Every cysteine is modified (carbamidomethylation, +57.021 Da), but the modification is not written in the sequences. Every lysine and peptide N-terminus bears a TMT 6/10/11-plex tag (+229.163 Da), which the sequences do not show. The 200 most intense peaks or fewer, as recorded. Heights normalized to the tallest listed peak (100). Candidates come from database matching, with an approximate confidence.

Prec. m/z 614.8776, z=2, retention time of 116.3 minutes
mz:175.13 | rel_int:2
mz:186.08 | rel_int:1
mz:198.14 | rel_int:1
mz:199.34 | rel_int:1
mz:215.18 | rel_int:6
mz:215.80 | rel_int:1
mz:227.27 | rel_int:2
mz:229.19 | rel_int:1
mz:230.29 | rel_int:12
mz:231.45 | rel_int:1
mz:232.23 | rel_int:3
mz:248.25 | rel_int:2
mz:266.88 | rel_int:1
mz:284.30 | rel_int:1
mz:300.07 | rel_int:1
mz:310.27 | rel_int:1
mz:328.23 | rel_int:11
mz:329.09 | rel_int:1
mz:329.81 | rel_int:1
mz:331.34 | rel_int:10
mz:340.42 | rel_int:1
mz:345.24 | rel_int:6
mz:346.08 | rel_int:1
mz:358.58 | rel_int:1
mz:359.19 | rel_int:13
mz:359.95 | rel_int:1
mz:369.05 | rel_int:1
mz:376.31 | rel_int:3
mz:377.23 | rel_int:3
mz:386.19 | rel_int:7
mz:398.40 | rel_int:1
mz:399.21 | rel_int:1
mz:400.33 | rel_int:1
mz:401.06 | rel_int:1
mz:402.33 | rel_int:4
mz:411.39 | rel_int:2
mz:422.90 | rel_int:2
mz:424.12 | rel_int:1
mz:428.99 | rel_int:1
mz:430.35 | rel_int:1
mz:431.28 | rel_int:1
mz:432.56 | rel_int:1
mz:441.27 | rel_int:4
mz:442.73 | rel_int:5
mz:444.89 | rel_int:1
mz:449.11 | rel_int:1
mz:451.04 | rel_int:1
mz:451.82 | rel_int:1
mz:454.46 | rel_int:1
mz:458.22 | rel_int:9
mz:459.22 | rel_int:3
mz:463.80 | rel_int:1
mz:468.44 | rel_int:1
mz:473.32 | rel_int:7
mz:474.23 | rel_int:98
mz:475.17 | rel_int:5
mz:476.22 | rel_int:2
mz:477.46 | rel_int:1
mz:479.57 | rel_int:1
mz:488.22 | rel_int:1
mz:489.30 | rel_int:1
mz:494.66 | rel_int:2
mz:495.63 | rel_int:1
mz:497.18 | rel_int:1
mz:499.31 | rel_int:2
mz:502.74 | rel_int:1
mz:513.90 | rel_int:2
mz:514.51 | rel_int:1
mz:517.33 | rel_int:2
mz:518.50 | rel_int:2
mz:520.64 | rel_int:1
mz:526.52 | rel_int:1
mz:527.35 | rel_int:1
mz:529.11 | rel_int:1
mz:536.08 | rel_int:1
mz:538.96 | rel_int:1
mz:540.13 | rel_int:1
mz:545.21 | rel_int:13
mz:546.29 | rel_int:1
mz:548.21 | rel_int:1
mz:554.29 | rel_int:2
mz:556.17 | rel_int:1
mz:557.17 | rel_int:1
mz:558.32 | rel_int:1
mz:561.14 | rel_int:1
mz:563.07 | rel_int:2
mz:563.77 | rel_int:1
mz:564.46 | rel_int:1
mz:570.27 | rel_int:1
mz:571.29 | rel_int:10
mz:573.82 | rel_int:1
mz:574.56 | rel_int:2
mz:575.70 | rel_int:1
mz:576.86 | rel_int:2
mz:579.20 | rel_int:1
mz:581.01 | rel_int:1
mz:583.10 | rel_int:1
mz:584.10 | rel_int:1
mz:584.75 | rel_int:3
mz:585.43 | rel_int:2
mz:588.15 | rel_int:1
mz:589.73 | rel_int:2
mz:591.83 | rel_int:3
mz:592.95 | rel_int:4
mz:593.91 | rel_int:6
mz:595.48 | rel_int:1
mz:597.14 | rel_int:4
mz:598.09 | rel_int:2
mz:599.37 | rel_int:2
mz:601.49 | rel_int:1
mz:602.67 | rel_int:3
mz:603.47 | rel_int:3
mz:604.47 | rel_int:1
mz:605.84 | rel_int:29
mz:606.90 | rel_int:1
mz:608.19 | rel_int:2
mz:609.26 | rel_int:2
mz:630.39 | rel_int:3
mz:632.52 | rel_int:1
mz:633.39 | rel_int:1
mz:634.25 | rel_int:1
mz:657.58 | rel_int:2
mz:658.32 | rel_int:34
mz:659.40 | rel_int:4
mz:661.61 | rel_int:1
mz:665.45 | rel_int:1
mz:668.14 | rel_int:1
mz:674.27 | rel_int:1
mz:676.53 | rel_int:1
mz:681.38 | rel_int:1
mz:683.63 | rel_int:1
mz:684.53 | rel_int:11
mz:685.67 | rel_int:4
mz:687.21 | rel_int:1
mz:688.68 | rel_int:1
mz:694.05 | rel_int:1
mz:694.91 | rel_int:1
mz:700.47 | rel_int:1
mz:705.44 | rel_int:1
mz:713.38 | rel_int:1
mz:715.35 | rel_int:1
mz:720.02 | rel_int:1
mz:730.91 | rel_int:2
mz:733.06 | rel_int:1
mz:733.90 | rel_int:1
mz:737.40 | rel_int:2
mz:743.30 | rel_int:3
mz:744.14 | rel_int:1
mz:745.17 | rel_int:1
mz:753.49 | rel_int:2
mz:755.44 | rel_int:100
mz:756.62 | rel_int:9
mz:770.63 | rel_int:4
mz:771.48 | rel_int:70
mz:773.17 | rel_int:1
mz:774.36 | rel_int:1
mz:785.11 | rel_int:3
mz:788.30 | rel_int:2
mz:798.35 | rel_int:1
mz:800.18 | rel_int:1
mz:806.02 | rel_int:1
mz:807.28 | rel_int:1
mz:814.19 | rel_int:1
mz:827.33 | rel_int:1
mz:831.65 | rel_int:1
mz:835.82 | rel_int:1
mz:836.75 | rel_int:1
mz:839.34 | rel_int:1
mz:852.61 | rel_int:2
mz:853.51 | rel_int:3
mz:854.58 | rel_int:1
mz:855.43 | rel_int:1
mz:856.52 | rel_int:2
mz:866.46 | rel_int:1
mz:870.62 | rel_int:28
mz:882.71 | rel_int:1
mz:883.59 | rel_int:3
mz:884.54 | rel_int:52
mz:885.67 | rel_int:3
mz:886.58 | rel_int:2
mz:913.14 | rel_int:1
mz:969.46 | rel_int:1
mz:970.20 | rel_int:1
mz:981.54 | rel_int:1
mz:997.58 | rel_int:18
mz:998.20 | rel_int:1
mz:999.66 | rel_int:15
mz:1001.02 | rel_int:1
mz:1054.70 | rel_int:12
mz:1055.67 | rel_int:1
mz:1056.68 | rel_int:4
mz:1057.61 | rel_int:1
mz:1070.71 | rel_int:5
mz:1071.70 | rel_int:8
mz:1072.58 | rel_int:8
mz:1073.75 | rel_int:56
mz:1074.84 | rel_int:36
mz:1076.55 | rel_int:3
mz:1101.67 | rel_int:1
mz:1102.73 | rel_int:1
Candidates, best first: {"EDALILLGR": 0.99}
PTMs: only the fixed ones
Theoretical neutral mass: 1227.7390 Da
Precursor mass error: +1.4 ppm
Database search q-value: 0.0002
Source protein: Pre-mRNA-processing factor 6 (PAPYR_10087, A0ABQ8U9I2)
Species: Paratrimastix pyriformis
Observed mass: 1227.741 Da
Stretches of unproven order: none
Assigned peaks: y1 (175.13), y2-17 (215.18), y2 (232.23), y3-17 (328.23), a1 (331.34), y3 (345.24), b1 (359.19), y4-17 (441.27), y4 (458.22), y4 13C (459.22), b2 (474.23), b2 13C (475.17), b3 (545.21), b3 13C (546.29), y5-17 (554.29), y5 (571.29), precursor-18^2 (605.84), a4 (630.39), b4 (658.32), b4 13C (659.40), y6 (684.53), y6 13C (685.67), y7 (755.44), y7 13C (756.62), b5 (771.48), y8-18 (852.61), y8-17 (853.51), y8-17 13C (854.58), a6 (856.52), y8 (870.62), b6 (884.54), b6 13C (885.67), b7 (997.58), b8 (1054.70), b8 13C (1055.67)

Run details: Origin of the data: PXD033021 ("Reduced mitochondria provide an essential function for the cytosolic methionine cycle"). The sample was obtained from Paratrimastix pyriformis. Recorded for this sample: material: cells; tmt channels: differential centrifugation subcellular fractions (LOPIT). Digestion of the proteins employed trypsin. Setup: Orbitrap Fusion, CID. The fragment scans are low resolution (about ±0.5 m/z).